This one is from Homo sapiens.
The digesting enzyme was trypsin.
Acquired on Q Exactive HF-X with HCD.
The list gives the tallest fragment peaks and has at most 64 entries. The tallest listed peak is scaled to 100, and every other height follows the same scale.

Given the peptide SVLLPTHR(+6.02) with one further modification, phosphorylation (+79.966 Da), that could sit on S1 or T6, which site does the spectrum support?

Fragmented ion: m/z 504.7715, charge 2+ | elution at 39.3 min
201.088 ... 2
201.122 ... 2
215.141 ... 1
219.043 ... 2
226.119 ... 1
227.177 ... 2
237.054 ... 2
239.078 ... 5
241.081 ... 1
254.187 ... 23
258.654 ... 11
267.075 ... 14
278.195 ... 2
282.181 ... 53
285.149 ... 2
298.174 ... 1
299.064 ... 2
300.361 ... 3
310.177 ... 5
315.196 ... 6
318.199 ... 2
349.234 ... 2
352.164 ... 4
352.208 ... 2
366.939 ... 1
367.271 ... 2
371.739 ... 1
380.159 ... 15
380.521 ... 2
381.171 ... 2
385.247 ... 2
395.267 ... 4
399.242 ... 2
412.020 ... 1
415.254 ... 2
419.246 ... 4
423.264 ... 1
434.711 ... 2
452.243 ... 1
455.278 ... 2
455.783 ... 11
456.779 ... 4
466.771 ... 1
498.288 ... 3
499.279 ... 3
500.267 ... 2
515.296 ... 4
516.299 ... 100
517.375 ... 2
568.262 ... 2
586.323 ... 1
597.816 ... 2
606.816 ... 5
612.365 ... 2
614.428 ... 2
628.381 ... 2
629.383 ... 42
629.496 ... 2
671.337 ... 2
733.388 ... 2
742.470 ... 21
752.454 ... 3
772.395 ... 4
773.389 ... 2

y4 at 516.299, y5 at 629.383 and y6 at 742.470 can be explained by S1 but not by T6. The site is S1, that is, S(+79.97)VLLPTHR(+6.02).

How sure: 99%
Ions assigned:
m/z 516.299: y4
m/z 282.181: b3-98
m/z 629.383: y5
m/z 742.470: y6
m/z 380.159: b3
m/z 267.075: b2
m/z 258.654: y4^2
m/z 455.783: precursor-98^2
m/z 315.196: y5^2
m/z 239.078: a2
m/z 395.267: b4-98
m/z 352.164: a3
m/z 419.246: y3
m/z 498.288: y4-18
m/z 227.177: int. LL
m/z 318.199: y2
m/z 371.739: y6^2